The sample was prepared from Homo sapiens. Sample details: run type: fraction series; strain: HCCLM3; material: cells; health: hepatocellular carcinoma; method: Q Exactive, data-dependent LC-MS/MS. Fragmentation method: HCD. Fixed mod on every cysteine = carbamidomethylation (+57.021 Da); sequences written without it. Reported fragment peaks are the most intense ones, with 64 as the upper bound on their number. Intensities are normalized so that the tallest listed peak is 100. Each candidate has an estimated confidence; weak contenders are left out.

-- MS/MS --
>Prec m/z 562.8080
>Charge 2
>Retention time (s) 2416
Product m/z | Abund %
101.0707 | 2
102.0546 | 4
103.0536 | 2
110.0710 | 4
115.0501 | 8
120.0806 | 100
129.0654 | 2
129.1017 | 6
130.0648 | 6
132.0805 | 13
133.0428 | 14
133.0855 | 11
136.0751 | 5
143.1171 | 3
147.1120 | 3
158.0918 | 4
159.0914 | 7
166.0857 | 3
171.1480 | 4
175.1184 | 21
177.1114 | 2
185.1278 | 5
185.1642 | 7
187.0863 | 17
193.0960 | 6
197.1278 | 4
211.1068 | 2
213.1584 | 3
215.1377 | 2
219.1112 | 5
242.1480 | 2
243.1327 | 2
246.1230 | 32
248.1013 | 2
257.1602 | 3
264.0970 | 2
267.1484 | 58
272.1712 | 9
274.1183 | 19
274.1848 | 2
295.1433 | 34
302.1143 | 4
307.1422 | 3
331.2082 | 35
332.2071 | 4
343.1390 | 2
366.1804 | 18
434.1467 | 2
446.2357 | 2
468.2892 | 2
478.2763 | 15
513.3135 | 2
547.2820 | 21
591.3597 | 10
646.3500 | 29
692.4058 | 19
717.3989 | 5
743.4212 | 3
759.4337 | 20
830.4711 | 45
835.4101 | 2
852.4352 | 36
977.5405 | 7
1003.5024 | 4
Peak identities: y1 175.1184, y2 274.1848, y3 331.2082, y4 446.2357, y5 547.2820, y6 646.3500, y7 759.4337, y8 830.4711, y9 977.5405, b2 295.1433, b3 366.1804, y1-NH3 158.0918, y2-NH3 257.1602, a2 267.1484, internal AL 185.1278, internal LV-CO 185.1642, internal LV 213.1584, internal FA 219.1112, F immonium 120.0806
Proposed sequence: FFALVTN(+0.98)GVR [99%]
Modified residues: deamidation on N7; Elemental formula: C53H81N13O14; Calculated monoisotopic mass: 1123.6026 Da; Precursor mass error: -1.0 ppm; Bonds covered: 9 of 9; Protein: 5'-AMP-activated protein kinase subunit gamma-1 (PRKAG1, P54619); Organism: Homo sapiens; Neutral mass: 1123.601 Da; Order not shown by the fragments: none